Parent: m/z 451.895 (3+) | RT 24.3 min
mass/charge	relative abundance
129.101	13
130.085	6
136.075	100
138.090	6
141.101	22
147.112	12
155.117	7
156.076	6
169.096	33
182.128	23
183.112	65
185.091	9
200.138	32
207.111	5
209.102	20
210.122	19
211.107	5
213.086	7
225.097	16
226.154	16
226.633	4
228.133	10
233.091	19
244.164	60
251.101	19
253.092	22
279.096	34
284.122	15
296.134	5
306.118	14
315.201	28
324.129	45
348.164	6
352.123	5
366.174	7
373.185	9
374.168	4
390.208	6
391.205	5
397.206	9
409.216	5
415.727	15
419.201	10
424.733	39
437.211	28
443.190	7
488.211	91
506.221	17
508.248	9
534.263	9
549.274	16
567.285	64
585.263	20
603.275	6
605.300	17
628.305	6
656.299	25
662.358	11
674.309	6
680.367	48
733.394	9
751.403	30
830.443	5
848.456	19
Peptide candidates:
- QVYDPAIN[+0.9840]HAPK: firm
Formula: C61H92N16O19
Cleavages seen: 9 of 11
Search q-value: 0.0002
From protein: Urocanate hydratase (hutU, A5FIN3)
Protein's organism: Flavobacterium johnsoniae
Neutral mass: 1352.663 Da
Residues whose order the peaks leave open: Q1-V2, Y3-D4
What each peak is: 147.112 [y1]; 244.164 [y2]; 315.201 [y3]; 226.633 [y4 2+]; 567.285 [y5]; 680.367 [y6]; 751.403 [y7]; 848.456 [y8]; 424.733 [y8 2+]; 228.133 [b2]; 506.221 [b4]; 603.275 [b5]; 674.309 [b6]; 129.101 [y1-H2O]; 130.085 [y1-NH3]; 226.154 [y2-H2O]; 210.122 [b2-H2O]; 211.107 [b2-NH3]; 373.185 [b3-H2O]; 374.168 [b3-NH3]; 488.211 [b4-H2O]; 585.263 [b5-H2O]; 656.299 [b6-H2O]; 200.138 [a2]; 141.101 [internal PA-CO]; 169.096 [internal PA]; 185.091 [internal DP-CO]; 209.102 [internal HA]; 213.086 [internal DP]; 225.097 [internal N[+0.9840]H-CO]; 251.101 [internal YD-CO]; 253.092 [internal N[+0.9840]H]; 279.096 [internal YD]; 284.122 [internal DPA]; 324.129 [internal N[+0.9840]HA]; 366.174 [internal IN[+0.9840]H]; 397.206 [internal DPAI]; 437.211 [internal AIN[+0.9840]H]; 534.263 [internal PAIN[+0.9840]H]; 605.300 [internal PAIN[+0.9840]HA]; 136.075 [Imm-Y]

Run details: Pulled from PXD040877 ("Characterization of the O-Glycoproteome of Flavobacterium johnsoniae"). Biological source: Flavobacterium johnsoniae UW101. Conditions of this sample: strain: UW101; material: soluble fraction; extract: SDS-PAGE gel bands, trypsin digest. Proteolysis: trypsin. Which instrument? Orbitrap Fusion Lumos.